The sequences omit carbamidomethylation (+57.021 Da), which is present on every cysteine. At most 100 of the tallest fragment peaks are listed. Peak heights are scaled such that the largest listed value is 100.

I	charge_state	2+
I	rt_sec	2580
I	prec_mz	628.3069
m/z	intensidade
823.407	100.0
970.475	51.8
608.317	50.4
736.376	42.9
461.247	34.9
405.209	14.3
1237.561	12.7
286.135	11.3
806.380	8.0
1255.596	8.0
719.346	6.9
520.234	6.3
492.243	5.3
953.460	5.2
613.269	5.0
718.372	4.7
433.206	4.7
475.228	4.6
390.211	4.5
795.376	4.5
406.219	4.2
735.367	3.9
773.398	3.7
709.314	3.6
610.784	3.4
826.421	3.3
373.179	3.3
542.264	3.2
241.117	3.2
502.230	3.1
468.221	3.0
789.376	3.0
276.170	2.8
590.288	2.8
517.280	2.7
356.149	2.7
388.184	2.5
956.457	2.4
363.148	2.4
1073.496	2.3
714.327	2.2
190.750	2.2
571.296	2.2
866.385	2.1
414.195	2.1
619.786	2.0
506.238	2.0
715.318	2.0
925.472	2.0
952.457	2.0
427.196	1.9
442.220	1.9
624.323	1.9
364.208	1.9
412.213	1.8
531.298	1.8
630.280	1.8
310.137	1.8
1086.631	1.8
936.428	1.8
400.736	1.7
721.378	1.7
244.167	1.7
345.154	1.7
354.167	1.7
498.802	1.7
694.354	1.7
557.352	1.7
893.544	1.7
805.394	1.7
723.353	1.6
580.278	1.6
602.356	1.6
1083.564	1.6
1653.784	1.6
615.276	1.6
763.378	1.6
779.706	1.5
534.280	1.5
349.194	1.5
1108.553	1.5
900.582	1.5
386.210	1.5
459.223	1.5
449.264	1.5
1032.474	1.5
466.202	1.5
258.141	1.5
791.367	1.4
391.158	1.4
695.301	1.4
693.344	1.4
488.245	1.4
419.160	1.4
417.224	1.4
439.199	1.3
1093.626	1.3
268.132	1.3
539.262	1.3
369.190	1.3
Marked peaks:
  276.170 y2
  390.211 y3
  461.247 y4
  608.317 y5
  736.376 y6
  823.407 y7
  412.213 y7^2
  970.475 y8
  1083.564 y9
  286.135 b3
  433.206 b4
  520.234 b5
  795.376 b7
  373.179 y3-NH3
  718.372 y6-H2O
  719.346 y6-NH3
  805.394 y7-H2O
  806.380 y7-NH3
  952.457 y8-H2O
  953.460 y8-NH3
  268.132 b3-H2O
  502.230 b5-H2O
  630.280 b6-H2O
  258.141 a3
  492.243 a5
  619.786 p-NH3^2
Candidates:
* N(deam)GLFSQFANTR [98%]
Chemical formula: C55H82N16O18; Calculated monoisotopic mass: 1254.5993 Da; Precursor mass error: -0.0 ppm; Intensity explained: 66%; Taxon: Flavobacterium johnsoniae

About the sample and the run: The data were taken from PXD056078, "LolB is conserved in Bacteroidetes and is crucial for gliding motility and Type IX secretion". Sample source (organism): Flavobacterium johnsoniae. Protease used: trypsin. Mass spectrometer: timsTOF Pro.